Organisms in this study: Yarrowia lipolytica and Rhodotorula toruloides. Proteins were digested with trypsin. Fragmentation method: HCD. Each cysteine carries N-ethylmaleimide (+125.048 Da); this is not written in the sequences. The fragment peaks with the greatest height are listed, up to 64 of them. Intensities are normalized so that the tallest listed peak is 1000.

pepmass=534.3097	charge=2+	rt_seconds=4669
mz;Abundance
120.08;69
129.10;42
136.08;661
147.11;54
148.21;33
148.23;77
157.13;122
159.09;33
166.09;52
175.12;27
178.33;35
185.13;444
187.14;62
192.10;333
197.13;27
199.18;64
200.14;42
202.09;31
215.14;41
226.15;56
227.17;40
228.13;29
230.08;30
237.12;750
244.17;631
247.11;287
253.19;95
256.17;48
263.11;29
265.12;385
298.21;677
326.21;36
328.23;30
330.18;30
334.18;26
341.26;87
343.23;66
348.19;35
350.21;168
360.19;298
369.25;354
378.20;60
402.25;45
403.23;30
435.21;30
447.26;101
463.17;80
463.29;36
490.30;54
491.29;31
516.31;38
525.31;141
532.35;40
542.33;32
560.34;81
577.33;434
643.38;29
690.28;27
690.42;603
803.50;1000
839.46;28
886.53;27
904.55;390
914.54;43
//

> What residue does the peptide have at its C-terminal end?
K = lysine.

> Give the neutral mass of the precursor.
(m/z − 1.00728) × 2 = 1066.605 Da.

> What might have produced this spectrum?
* YTLLSFVPK 0.99

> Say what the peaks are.
147.11: y1 | 244.17: y2 | 343.23: y3 | 490.30: y4 | 577.33: y5 | 690.42: y6 | 803.50: y7 | 904.55: y8 | 265.12: b2 | 378.20: b3 | 491.29: b4 | 129.10: y1-H2O | 226.15: y2-H2O | 326.21: y3-NH3 | 886.53: y8-H2O | 247.11: b2-H2O | 360.19: b3-H2O | 237.12: a2 | 350.21: a3 | 463.29: a4 | 525.31: precursor-H2O++ | 187.14: internal-TL-CO | 197.13: internal-VP | 199.18: internal-LL-CO | 215.14: internal-TL | 227.17: internal-LL | 328.23: internal-TLL | 330.18: internal-LSF-H2O | 334.18: internal-SFV | 348.19: internal-LSF | 447.26: internal-LSFV | 120.08: F immonium | 136.08: Y immonium